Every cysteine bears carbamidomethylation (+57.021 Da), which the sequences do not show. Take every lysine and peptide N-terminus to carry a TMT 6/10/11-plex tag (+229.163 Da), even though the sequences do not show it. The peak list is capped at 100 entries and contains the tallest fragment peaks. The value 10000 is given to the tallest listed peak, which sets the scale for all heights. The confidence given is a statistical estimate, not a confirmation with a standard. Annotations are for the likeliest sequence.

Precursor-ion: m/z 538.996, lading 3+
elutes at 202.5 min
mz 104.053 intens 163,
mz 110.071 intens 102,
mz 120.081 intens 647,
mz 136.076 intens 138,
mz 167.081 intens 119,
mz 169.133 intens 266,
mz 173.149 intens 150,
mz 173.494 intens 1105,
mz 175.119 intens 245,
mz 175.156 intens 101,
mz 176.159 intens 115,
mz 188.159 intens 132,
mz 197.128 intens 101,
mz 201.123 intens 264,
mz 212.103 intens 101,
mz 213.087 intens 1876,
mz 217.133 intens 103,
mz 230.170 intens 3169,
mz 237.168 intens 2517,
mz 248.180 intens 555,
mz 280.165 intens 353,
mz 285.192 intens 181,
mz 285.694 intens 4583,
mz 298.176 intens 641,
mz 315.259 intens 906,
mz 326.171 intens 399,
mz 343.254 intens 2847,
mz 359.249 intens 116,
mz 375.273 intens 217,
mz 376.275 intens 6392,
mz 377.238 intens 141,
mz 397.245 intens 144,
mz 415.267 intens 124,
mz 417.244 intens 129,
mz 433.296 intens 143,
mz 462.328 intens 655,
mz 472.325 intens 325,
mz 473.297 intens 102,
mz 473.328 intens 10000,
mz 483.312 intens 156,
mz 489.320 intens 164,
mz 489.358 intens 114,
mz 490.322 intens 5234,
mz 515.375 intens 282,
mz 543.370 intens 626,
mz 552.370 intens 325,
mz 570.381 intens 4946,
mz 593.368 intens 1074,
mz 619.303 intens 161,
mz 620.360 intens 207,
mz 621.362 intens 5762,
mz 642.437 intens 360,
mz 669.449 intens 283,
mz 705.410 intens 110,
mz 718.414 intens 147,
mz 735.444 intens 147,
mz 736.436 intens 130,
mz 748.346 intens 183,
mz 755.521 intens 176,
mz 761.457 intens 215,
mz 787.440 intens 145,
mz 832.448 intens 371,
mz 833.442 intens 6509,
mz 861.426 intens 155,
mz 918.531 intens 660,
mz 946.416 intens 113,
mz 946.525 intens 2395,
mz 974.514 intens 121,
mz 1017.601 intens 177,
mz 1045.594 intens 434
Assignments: 104.053 [immonium M]; 120.081 [immonium F]; 169.133 [VP-CO internal]; 197.128 [VP internal]; 213.087 [PN[+0.9840] internal]; 230.170 [cleaved tag]; 237.168 [y2++]; 285.694 [y3++]; 315.259 [a1]; 326.171 [PN[+0.9840]L internal]; 343.254 [b1]; 359.249 [y1-NH3]; 376.275 [y1]; 462.328 [a2]; 473.328 [y2]; 490.322 [b2]; 552.370 [y3-H2O]; 570.381 [y3]; 593.368 [a3]; 621.362 [b3]; 669.449 [y4]; 718.414 [b4]; 833.442 [b5]; 918.531 [a6]; 946.525 [b6]; 1017.601 [a7]; 1045.594 [b7]
Proposed peptide: LFMPN[+0.9840]LVPPK (very high)
Modifications: deamidation on N5
Elemental formula: C72[13C]8H129N13[15N]2O17S
Bond coverage: 9 of 9
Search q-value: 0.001
Source protein: Troponin T, cardiac muscle (Tnnt2, H8WGD3)
Location: 79-88
Organism: Sus scrofa
Neutral mass: 1613.966 Da
Residues the ladder does not order: none

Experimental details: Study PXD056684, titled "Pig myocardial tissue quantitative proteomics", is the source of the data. Taxonomy: Sus scrofa domesticus. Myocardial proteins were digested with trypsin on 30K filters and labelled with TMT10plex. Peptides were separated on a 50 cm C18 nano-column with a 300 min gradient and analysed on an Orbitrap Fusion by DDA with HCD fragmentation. Conditions of this sample: strain: Large White; material: myocardial tissue. Proteolysis was carried out with trypsin. Spectra were acquired by HCD fragmentation; the instrument was Orbitrap Fusion.